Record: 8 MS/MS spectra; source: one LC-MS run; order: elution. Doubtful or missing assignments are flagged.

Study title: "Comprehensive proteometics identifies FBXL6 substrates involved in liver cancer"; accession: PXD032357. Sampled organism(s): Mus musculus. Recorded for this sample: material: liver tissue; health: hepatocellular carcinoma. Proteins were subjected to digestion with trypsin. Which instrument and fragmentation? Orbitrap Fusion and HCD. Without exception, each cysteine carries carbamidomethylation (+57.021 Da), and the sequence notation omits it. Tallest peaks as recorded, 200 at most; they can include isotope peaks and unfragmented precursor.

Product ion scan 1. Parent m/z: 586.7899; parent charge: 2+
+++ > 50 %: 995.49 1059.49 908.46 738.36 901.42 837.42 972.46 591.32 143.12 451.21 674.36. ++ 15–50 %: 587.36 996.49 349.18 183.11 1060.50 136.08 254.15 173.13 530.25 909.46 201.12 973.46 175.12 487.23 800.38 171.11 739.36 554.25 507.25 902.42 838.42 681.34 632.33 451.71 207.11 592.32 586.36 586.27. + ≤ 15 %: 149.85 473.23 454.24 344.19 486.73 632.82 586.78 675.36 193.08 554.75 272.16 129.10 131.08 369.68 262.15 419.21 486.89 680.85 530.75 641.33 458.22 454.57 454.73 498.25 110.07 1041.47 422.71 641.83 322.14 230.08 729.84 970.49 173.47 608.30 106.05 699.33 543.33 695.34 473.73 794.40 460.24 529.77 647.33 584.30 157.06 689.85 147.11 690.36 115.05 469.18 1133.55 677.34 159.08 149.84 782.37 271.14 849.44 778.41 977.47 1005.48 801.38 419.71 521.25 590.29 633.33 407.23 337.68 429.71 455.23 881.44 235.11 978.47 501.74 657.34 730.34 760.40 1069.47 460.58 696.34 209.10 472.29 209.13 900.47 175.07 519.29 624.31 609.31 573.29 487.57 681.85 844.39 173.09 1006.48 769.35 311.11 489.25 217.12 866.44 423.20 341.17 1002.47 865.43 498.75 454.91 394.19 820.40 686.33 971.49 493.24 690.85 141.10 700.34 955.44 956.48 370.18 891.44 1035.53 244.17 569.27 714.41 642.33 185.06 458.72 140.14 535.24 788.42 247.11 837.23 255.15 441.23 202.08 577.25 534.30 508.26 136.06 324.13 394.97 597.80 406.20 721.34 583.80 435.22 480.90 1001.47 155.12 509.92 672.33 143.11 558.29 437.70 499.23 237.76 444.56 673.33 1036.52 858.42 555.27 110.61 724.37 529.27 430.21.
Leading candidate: ISAYM(ox)K(gg)SSR
Match probability: 0.99
Precursor error: -0.3 ppm | Share of listed intensity explained: 58% | Bonds covered: 8 of 8 | Residues whose order the peaks leave open: none
Interpreted peaks:
* 131.08 = int SA-CO
* 136.08 = Imm-Y
* 157.06 = int SS-H2O
* 159.08 = int SA
* 173.13 = a2
* 175.07 = int SS
* 175.12 = y1
* 183.11 = b2-H2O
* 201.12 = b2
* 207.11 = int AY-CO
* 235.11 = int AY
* 244.17 = a3
* 254.15 = b3-H2O
* 255.15 = b3-H2O isotope
* 262.15 = y2
* 272.16 = b3
* 311.11 = int YM(ox)
* 322.14 = int SAY
* 337.68 = y5-CH4SO++
* 349.18 = y3
* 369.68 = y5++
* 370.18 = y5++ isotope
* 407.23 = a4
* 419.21 = y6-CH4SO++
* 419.71 = y6-CH4SO++ isotope
* 435.22 = b4
* 451.21 = y6++
* 451.71 = y6++ isotope
* 454.73 = y7-CH4SO++
* 455.23 = y7-CH4SO++ isotope
* 469.18 = int SAYM(ox)
* 486.73 = y7++
* 530.25 = y8++
* 530.75 = y8++ isotope
* 591.32 = y4
* 592.32 = y4 isotope
* 674.36 = y5-CH4SO
* 675.36 = y5-CH4SO isotope
* 738.36 = y5
* 739.36 = y5 isotope
* 760.40 = b6-CH4SO
* 837.42 = y6-CH4SO
* 838.42 = y6-CH4SO isotope
* 901.42 = y6
* 902.42 = y6 isotope
* 908.46 = y7-CH4SO
* 909.46 = y7-CH4SO isotope
* 955.44 = y7-NH3
* 972.46 = y7
* 973.46 = y7 isotope
* 995.49 = y8-CH4SO
* 996.49 = y8-CH4SO isotope
* 1041.47 = y8-H2O
* 1059.49 = y8
* 1060.50 = y8 isotope

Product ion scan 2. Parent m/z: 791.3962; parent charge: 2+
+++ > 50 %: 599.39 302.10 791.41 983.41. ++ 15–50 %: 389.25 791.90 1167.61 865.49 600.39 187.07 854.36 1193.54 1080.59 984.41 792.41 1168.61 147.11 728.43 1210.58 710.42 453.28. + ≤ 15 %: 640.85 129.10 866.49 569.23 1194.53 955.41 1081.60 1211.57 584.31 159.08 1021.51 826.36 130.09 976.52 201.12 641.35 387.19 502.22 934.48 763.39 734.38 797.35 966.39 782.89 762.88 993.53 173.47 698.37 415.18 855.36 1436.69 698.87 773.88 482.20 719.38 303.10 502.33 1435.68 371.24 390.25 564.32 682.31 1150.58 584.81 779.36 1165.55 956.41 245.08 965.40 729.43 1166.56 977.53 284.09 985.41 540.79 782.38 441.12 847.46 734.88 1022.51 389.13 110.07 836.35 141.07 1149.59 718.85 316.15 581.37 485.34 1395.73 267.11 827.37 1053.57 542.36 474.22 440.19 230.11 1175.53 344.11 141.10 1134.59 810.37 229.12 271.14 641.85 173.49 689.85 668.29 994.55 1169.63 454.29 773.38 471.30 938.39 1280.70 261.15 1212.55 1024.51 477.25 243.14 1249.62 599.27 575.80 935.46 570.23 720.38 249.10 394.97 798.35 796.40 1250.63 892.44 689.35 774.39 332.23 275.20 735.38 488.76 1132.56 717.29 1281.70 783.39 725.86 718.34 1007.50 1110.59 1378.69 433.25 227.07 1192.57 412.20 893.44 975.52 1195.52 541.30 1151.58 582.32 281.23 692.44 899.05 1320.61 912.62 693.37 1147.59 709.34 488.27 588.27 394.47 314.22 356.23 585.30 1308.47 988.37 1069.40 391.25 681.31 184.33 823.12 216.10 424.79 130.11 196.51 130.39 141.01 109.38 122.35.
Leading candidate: GEDLSSQHEPLK(gg)K
Match probability: 0.99
Precursor error: -1.0 ppm | Share of listed intensity explained: 67% | Bonds covered: 12 of 12 | Residues whose order the peaks leave open: none
Interpreted peaks:
* 110.07 = Imm-H
* 129.10 = y1-H2O
* 130.09 = y1-NH3
* 130.11 = y1-H2O isotope
* 147.11 = y1
* 159.08 = a2
* 187.07 = b2
* 201.12 = int LS
* 216.10 = int SQ
* 227.07 = int ED-H2O
* 229.12 = int DL
* 245.08 = int ED
* 249.10 = int HE-H2O
* 267.11 = int HE
* 284.09 = b3-H2O
* 302.10 = b3
* 303.10 = b3 isotope
* 316.15 = int DLS
* 356.23 = int LK(gg)
* 371.24 = y2-H2O
* 387.19 = a4
* 389.25 = y2
* 390.25 = y2 isotope
* 391.25 = y2 2nd isotope
* 415.18 = b4
* 433.25 = y6++
* 440.19 = int SSQH
* 453.28 = int PLK(gg)
* 454.29 = int PLK(gg) isotope
* 474.22 = a5
* 482.20 = int SQHE
* 488.27 = y7-H2O++
* 488.76 = y7-NH3++
* 502.22 = b5
* 502.33 = y3
* 540.79 = y8++
* 541.30 = y8++ isotope
* 575.80 = y9-NH3++
* 581.37 = y4-H2O
* 582.32 = int EPLK(gg)
* 584.31 = y9++
* 584.81 = y9++ isotope
* 588.27 = b11-H2O++
* 599.39 = y4
* 600.39 = y4 isotope
* 640.85 = y10++
* 641.35 = y10++ isotope
* 641.85 = y10++ 2nd isotope
* 689.35 = y11-H2O++
* 689.85 = y11-NH3++
* 698.37 = y11++
* 698.87 = y11++ isotope
* 709.34 = b12-H2O++
* 710.42 = y5-H2O
* 718.34 = b12++
* 718.85 = b12++ isotope
* 728.43 = y5
* 762.88 = y12++
* 763.39 = y12++ isotope
* 782.38 = precursor-H2O++
* 836.35 = b8-H2O
* 854.36 = b8
* 855.36 = b8 isotope
* 865.49 = y6
* 866.49 = y6 isotope
* 955.41 = a9
* 956.41 = a9 isotope
* 965.40 = b9-H2O
* 966.39 = b9-NH3
* 976.52 = y7-NH3
* 977.53 = y7-NH3 isotope
* 983.41 = b9
* 984.41 = b9 isotope
* 985.41 = b9 2nd isotope
* 993.53 = y7
* 994.55 = y7 isotope
* 1080.59 = y8
* 1081.60 = y8 isotope
* 1149.59 = y9-H2O
* 1150.58 = y9-NH3
* 1151.58 = y9-NH3 isotope
* 1165.55 = a11
* 1167.61 = y9
* 1168.61 = y9 isotope
* 1169.63 = y9 2nd isotope
* 1175.53 = b11-H2O
* 1193.54 = b11
* 1280.70 = y10
* 1281.70 = y10 isotope
* 1378.69 = y11-NH3
* 1395.73 = y11
* 1435.68 = b12
* 1436.69 = b12 isotope

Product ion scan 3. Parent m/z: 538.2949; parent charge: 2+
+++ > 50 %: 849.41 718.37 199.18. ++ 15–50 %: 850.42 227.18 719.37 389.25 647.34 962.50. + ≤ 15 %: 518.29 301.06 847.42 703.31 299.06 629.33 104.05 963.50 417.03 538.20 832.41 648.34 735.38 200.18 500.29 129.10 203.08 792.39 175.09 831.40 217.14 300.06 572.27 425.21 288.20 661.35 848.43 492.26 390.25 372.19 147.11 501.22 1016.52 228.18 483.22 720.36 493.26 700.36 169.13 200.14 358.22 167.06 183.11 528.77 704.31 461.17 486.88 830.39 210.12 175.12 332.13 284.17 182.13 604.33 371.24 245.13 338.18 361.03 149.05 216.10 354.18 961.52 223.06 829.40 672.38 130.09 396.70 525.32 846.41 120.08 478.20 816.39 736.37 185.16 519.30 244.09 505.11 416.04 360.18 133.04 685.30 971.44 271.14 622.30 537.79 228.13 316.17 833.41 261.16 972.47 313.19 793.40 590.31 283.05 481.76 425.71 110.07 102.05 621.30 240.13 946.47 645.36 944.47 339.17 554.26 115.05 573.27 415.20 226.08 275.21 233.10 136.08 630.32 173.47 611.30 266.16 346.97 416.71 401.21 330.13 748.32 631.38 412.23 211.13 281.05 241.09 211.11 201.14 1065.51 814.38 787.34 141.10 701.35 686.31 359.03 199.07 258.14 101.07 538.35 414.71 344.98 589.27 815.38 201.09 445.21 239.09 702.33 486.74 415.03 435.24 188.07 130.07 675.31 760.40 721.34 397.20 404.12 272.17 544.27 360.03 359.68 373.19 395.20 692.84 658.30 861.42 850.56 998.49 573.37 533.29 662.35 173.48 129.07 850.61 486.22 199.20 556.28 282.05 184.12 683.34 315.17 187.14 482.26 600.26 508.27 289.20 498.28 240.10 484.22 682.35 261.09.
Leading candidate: LLMAEEK(gg)K
Match probability: 0.98
Precursor error: +0.9 ppm | Share of listed intensity explained: 63% | Bonds covered: 7 of 7 | Residues whose order the peaks leave open: none
Interpreted peaks:
* 102.05 = Imm-E
* 104.05 = Imm-M
* 129.10 = y1-H2O
* 130.09 = y1-NH3
* 147.11 = y1
* 175.09 = int MA-CO
* 199.18 = a2
* 200.18 = a2 isotope
* 201.09 = int AE
* 203.08 = int MA
* 217.14 = int LM-CO
* 227.18 = b2
* 228.18 = b2 isotope
* 245.13 = int LM
* 315.17 = y4-H2O++
* 316.17 = int LMA
* 330.13 = int AEE
* 332.13 = int MAE
* 354.18 = int EK(gg)-H2O
* 358.22 = b3
* 371.24 = y2-H2O
* 372.19 = int EK(gg)
* 373.19 = int EK(gg) isotope
* 389.25 = y2
* 390.25 = y2 isotope
* 425.21 = y6++
* 425.71 = y6++ isotope
* 445.21 = int LMAE
* 461.17 = int MAEE
* 481.76 = y7++
* 500.29 = y3-H2O
* 518.29 = y3
* 519.30 = y3 isotope
* 572.27 = int AEEK(gg)
* 573.27 = int AEEK(gg) isotope
* 629.33 = y4-H2O
* 630.32 = y4-H2O isotope
* 647.34 = y4
* 648.34 = y4 isotope
* 700.36 = y5-H2O
* 701.35 = y5-NH3
* 718.37 = y5
* 831.40 = y6-H2O
* 849.41 = y6
* 850.42 = y6 isotope
* 962.50 = y7
* 963.50 = y7 isotope

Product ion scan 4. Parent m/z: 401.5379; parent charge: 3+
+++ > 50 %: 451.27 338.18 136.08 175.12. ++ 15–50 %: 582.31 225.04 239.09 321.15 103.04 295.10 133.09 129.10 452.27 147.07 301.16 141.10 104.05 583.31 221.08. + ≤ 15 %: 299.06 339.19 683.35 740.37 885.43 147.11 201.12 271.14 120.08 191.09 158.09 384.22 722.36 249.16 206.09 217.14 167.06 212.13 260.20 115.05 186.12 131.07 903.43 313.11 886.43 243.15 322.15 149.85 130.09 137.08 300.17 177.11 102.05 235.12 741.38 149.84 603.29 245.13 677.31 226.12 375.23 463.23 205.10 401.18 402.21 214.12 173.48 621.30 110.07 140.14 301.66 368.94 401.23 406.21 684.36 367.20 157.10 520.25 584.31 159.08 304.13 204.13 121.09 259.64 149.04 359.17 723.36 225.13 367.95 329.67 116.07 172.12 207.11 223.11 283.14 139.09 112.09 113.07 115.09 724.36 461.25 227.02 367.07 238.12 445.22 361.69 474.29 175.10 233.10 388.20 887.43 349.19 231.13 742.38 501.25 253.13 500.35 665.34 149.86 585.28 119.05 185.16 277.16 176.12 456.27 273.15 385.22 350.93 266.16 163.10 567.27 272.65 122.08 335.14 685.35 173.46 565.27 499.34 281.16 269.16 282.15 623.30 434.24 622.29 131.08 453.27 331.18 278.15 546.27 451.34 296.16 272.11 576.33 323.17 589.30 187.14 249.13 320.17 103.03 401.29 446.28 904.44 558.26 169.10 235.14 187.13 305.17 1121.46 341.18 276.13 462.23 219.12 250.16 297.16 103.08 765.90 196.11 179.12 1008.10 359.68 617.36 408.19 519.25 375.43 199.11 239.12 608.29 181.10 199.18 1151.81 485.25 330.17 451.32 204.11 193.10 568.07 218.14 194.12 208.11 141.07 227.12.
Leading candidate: GK(gg)YGTMIYR
Match probability: 0.99
Precursor error: +0.4 ppm | Share of listed intensity explained: 45% | Bonds covered: 7 of 8 | Residues whose order the peaks leave open: G1-K2
Interpreted peaks:
* 104.05 = Imm-M
* 112.09 = Imm-R-NH3
* 131.08 = int GT-CO
* 136.08 = Imm-Y
* 137.08 = Imm-Y isotope
* 141.07 = int GT-H2O
* 158.09 = y1-NH3
* 159.08 = int GT
* 175.12 = y1
* 176.12 = y1 isotope
* 205.10 = int TM-CO
* 217.14 = int MI-CO
* 218.14 = int MI-CO isotope
* 233.10 = int TM
* 245.13 = int MI
* 249.16 = int IY-CO
* 250.16 = int IY-CO isotope
* 277.16 = int IY
* 282.15 = b2-H2O
* 283.14 = b2-NH3
* 300.17 = b2
* 321.15 = y2-NH3
* 338.18 = y2
* 339.19 = y2 isotope
* 361.69 = y6-H2O++
* 406.21 = int K(gg)Y
* 434.24 = y3-NH3
* 445.22 = b3-H2O
* 451.27 = y3
* 452.27 = y3 isotope
* 453.27 = y3 2nd isotope
* 463.23 = b3
* 520.25 = b4
* 582.31 = y4
* 583.31 = y4 isotope
* 603.29 = b5-H2O
* 621.30 = b5
* 665.34 = y5-H2O
* 683.35 = y5
* 684.36 = y5 isotope
* 722.36 = y6-H2O
* 723.36 = y6-H2O isotope
* 724.36 = y6-H2O 2nd isotope
* 740.37 = y6
* 741.38 = y6 isotope
* 742.38 = y6 2nd isotope
* 885.43 = y7-H2O

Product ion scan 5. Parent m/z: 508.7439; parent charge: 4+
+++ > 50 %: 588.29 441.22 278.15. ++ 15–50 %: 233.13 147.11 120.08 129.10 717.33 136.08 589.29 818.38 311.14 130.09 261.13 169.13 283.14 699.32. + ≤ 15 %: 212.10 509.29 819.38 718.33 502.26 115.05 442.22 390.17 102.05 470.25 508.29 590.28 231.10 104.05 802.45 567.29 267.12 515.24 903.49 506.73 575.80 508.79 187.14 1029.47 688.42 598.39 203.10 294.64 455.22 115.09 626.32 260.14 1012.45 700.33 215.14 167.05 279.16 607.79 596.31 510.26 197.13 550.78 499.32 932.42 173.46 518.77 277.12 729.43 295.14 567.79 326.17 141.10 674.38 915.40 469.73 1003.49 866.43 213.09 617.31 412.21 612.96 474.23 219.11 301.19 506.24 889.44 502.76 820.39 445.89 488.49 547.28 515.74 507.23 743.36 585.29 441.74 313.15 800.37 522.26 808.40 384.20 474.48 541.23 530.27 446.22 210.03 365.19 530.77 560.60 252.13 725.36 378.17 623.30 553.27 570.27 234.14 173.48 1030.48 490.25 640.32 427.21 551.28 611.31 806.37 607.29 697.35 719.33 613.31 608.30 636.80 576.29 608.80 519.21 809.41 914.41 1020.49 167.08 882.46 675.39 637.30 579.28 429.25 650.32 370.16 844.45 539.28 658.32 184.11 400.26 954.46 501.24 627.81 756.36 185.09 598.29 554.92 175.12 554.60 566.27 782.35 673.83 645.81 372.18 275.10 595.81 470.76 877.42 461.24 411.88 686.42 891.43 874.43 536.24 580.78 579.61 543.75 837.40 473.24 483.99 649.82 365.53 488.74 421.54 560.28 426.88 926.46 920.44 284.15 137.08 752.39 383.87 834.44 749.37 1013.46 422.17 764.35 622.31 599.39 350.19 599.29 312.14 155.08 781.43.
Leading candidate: M(ox)LEEKK(gg)NPNTEFYMK
Match probability: 0.75
Competing matches: M(ox)LEEK(gg)KNPNTEFYMK (prob. 0.25)
Interpreted peaks for the first candidate:
* 102.05 = Imm-E
* 104.05 = Imm-M
* 120.08 = Imm-F
* 129.10 = y1-H2O
* 130.09 = y1-NH3
* 136.08 = Imm-Y
* 137.08 = Imm-Y isotope
* 147.11 = y1
* 184.11 = int NP-CO
* 197.13 = b2-CH4SO
* 203.10 = int TE-CO
* 212.10 = int NP
* 213.09 = int TE-H2O
* 231.10 = int TE
* 233.13 = a2
* 234.14 = a2 isotope
* 260.14 = y2-H2O
* 261.13 = b2
* 277.12 = int EF
* 278.15 = y2
* 279.16 = y2 isotope
* 283.14 = int FY-CO
* 284.15 = int FY-CO isotope
* 294.64 = y4++
* 295.14 = int PNT-H2O
* 311.14 = int FY
* 312.14 = int FY isotope
* 313.15 = int PNT
* 326.17 = b3-CH4SO
* 378.17 = int TEF
* 390.17 = b3
* 441.22 = y3
* 442.22 = y3 isotope
* 506.24 = y8-H2O++
* 506.73 = y8-NH3++
* 507.23 = y8-NH3++ isotope
* 515.24 = y8++
* 515.74 = y8++ isotope
* 519.21 = b4
* 541.23 = int TEFY
* 550.78 = b8++
* 551.28 = b8++ isotope
* 570.27 = y4-H2O
* 588.29 = y4
* 589.29 = y4 isotope
* 607.79 = b9++
* 608.30 = b9++ isotope
* 608.80 = b9++ 2nd isotope
* 658.32 = b10++
* 699.32 = y5-H2O
* 700.33 = y5-H2O isotope
* 717.33 = y5
* 718.33 = y5 isotope
* 719.33 = y5 2nd isotope
* 800.37 = y6-H2O
* 818.38 = y6
* 819.38 = y6 isotope
* 877.42 = y13-H2O++
* 889.44 = b6
* 914.41 = y7-H2O
* 915.40 = y7-NH3
* 932.42 = y7
* 1003.49 = b7
* 1012.45 = y8-NH3
* 1013.46 = y8-NH3 isotope
* 1029.47 = y8
* 1030.48 = y8 isotope

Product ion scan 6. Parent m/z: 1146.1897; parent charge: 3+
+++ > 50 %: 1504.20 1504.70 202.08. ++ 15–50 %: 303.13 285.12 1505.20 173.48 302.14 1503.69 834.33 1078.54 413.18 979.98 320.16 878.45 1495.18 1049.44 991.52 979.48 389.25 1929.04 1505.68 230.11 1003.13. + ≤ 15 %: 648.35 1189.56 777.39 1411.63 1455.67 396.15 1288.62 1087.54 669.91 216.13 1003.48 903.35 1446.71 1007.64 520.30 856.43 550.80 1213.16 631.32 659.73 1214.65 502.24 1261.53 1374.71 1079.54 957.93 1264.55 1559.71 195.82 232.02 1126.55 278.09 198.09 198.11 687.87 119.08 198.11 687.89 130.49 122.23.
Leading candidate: SNTQPSSCSSEVSKPDGAGEGPAQSLTEQMK(gg)K
Match probability: 0.85
Precursor error: -1.3 ppm | Share of listed intensity explained: 38% | Bonds covered: 13 of 31 | Residues whose order the peaks leave open: S1-N2, P5-S6, S7-K14, P15-G21, P22-Q24, K31-K32
Interpreted peaks:
* 202.08 = b2
* 285.12 = b3-H2O
* 303.13 = b3
* 389.25 = y2
* 413.18 = b4-H2O
* 502.24 = int QMK(gg)
* 520.30 = y3
* 631.32 = y4-NH3
* 648.35 = y4
* 687.87 = y11++
* 777.39 = y5
* 878.45 = y6
* 979.48 = y18++
* 979.98 = y18++ isotope
* 991.52 = y7
* 1078.54 = y8
* 1079.54 = y8 isotope
* 1374.71 = y11
* 1411.63 = y26++
* 1495.18 = y28-NH3++
* 1503.69 = y28++

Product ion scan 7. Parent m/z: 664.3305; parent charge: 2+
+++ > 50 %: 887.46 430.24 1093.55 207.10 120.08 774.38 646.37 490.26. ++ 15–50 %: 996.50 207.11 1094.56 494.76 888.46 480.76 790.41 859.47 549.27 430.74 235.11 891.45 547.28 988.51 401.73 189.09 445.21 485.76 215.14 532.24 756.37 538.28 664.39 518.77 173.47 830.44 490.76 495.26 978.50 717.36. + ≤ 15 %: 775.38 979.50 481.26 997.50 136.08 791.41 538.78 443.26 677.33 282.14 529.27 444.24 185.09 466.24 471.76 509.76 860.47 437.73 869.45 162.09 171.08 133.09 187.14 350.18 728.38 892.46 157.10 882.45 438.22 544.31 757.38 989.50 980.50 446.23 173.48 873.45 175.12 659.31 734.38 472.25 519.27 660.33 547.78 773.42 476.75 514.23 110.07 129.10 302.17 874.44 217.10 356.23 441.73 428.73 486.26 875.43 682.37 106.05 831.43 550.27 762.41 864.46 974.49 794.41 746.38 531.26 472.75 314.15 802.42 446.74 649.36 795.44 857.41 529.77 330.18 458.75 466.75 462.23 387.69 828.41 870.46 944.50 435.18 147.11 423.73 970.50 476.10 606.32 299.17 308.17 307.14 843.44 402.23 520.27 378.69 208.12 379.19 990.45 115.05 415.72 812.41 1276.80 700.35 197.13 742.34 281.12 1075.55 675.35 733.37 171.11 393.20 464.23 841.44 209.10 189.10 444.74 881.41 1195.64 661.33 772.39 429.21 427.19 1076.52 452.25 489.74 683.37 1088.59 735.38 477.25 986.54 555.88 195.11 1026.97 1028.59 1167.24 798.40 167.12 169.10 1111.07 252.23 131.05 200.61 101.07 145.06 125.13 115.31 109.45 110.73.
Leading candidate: FSPPSYSK(gg)LTS
Match probability: 0.95
Precursor error: +0.7 ppm | Share of listed intensity explained: 31% | Bonds covered: 7 of 10 | Residues whose order the peaks leave open: F1-S2, S7-L9
Interpreted peaks:
* 106.05 = y1
* 120.08 = Imm-F
* 136.08 = Imm-Y
* 189.09 = y2-H2O
* 207.10 = y2
* 207.11 = a2
* 208.12 = a2 isotope
* 217.10 = b2-H2O
* 235.11 = b2
* 282.14 = int SPP
* 302.17 = y3-H2O
* 314.15 = b3-H2O
* 429.21 = b4
* 445.21 = int PPSY
* 489.74 = y8-H2O++
* 532.24 = int PPSYS
* 538.28 = y9-H2O++
* 538.78 = y9-H2O++ isotope
* 544.31 = y4-H2O
* 547.28 = y9++
* 547.78 = y9++ isotope
* 606.32 = int YSK(gg)L
* 649.36 = y5
* 677.33 = int PSYSK(gg)
* 774.38 = int PPSYSK(gg)
* 775.38 = int PPSYSK(gg) isotope
* 790.41 = int PSYSK(gg)L
* 791.41 = int PSYSK(gg)L isotope
* 794.41 = y6-H2O
* 812.41 = y6
* 996.50 = y8
* 1076.52 = y9-NH3
* 1093.55 = y9
* 1094.56 = y9 isotope

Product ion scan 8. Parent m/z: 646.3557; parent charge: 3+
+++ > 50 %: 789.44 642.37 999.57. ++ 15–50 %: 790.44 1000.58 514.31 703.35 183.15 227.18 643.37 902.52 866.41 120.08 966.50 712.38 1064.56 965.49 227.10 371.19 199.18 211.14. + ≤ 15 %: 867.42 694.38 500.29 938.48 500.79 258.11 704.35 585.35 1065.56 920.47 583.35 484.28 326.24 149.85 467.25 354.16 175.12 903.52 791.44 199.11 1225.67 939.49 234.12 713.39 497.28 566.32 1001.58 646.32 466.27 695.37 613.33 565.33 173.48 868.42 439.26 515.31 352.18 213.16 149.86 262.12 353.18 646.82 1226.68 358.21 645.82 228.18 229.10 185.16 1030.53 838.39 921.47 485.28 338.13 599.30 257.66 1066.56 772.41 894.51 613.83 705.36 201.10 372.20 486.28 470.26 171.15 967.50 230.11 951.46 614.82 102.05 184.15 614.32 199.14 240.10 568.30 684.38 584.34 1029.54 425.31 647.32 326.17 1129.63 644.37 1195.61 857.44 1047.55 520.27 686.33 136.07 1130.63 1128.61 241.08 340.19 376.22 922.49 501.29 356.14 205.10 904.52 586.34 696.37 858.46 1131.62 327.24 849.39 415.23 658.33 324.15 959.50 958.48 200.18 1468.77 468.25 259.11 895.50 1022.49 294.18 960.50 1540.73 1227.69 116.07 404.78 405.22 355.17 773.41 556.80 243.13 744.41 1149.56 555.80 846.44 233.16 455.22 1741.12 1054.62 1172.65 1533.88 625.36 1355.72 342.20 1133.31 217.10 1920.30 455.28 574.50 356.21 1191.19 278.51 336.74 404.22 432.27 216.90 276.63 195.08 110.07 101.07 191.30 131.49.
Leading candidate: QEILVEPEPLFGAPK(gg)R
Match probability: 0.99
Precursor error: +1.8 ppm | Share of listed intensity explained: 67% | Bonds covered: 13 of 15 | Residues whose order the peaks leave open: Q1-E2, P14-K15
Interpreted peaks:
* 101.07 = a1
* 102.05 = Imm-E
* 120.08 = Imm-F
* 175.12 = y1
* 183.15 = int PL-CO
* 184.15 = int PL-CO isotope
* 185.16 = int LV-CO
* 199.11 = int EP-CO
* 199.18 = int IL-CO
* 200.18 = int IL-CO isotope
* 205.10 = int FG
* 211.14 = int PL
* 213.16 = int LV
* 227.10 = int EP
* 227.18 = int IL
* 228.18 = int IL isotope
* 230.11 = a2
* 240.10 = b2-H2O
* 241.08 = b2-NH3
* 243.13 = int EI
* 257.66 = y3++
* 258.11 = b2
* 259.11 = b2 isotope
* 324.15 = int PEP
* 326.17 = int VEP
* 326.24 = int ILV
* 338.13 = int EPE-H2O
* 342.20 = int LVE
* 353.18 = b3-H2O
* 354.16 = b3-NH3
* 355.17 = b3-NH3 isotope
* 356.14 = int EPE
* 358.21 = int PLF
* 371.19 = b3
* 372.20 = b3 isotope
* 415.23 = int PLFG
* 439.26 = int LVEP
* 466.27 = b4-H2O
* 467.25 = b4-NH3
* 468.25 = int GAPK(gg)
* 484.28 = b4
* 485.28 = b4 isotope
* 497.28 = y3-NH3
* 500.29 = y8++
* 500.79 = y8++ isotope
* 501.29 = y8++ 2nd isotope
* 514.31 = y3
* 555.80 = y9-H2O++
* 565.33 = b5-H2O
* 566.32 = b5-NH3
* 583.35 = b5
* 585.35 = y4
* 642.37 = y5
* 643.37 = y5 isotope
* 644.37 = y5 2nd isotope
* 694.38 = b6-H2O
* 712.38 = b6
* 713.39 = b6 isotope
* 772.41 = y6-NH3
* 773.41 = y6-NH3 isotope
* 789.44 = y6
* 790.44 = y6 isotope
* 791.44 = y6 2nd isotope
* 902.52 = y7
* 903.52 = y7 isotope
* 920.47 = b8-H2O
* 921.47 = b8-H2O isotope
* 938.48 = b8
* 939.49 = b8 isotope
* 999.57 = y8
* 1000.58 = y8 isotope
* 1001.58 = y8 2nd isotope
* 1128.61 = y9
* 1225.67 = y10
* 1226.68 = y10 isotope
* 1227.69 = y10 2nd isotope